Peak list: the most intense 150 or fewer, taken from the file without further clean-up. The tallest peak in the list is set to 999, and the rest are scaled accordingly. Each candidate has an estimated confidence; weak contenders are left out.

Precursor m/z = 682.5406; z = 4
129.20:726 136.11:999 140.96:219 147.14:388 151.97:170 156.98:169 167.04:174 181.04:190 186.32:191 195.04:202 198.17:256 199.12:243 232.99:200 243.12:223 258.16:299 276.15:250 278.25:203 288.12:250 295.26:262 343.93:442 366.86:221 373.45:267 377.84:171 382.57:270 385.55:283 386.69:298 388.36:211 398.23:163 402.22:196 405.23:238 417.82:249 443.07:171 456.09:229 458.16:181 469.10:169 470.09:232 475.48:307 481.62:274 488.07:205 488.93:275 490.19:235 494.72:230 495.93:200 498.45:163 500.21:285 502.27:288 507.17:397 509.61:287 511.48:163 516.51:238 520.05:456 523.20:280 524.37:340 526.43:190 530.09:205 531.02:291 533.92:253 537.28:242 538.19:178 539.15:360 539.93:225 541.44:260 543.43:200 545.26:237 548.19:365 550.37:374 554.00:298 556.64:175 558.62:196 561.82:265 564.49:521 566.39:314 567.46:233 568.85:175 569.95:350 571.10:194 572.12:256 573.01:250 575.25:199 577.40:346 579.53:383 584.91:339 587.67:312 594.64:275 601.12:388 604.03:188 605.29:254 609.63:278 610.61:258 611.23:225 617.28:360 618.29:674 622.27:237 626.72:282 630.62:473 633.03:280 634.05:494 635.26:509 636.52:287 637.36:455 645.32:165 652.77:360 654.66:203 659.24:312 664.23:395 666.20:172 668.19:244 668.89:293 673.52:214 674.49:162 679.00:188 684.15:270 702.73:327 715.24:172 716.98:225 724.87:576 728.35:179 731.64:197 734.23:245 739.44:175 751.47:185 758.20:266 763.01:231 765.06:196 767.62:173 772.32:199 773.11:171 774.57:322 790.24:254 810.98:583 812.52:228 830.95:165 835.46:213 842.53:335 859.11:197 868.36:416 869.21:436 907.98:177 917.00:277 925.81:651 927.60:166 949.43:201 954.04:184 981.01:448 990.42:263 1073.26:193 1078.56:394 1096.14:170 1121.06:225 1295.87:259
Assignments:
147.14	y1+ +K
276.15	y2+ +E
405.23	y3+ +E
949.43	y8+
1078.56	y9+ +E
724.87	y12++ +IEK
810.98	y14++ +GD
868.36	y15++ +D
579.53	y15+++
925.81	y16++ +N
243.12	b2+ +QN
129.20	y1-H2O+
502.27	y4-H2O+ or b4-H2O+
520.05	y4+ or b4+
635.26	y5+ or b5+
136.11	Y immonium
Top hit: QNYNDDGANDGDIEKEDAKDDEEK (prob. 99%)
Molecular formula: C108H163N31O52
Monoisotopic mass: 2726.1063 Da
Bond coverage: 10 of 23
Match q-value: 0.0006
Source protein: GTPase-activating protein SAC7 (SAC7, P17121)
Species: Saccharomyces cerevisiae
Measured neutral mass: 2726.133 Da

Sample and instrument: Biological source: Saccharomyces cerevisiae. The digestion used trypsin. The mass spectrometer was Orbitrap Fusion Lumos. Fragment tolerance: 0.5 m/z.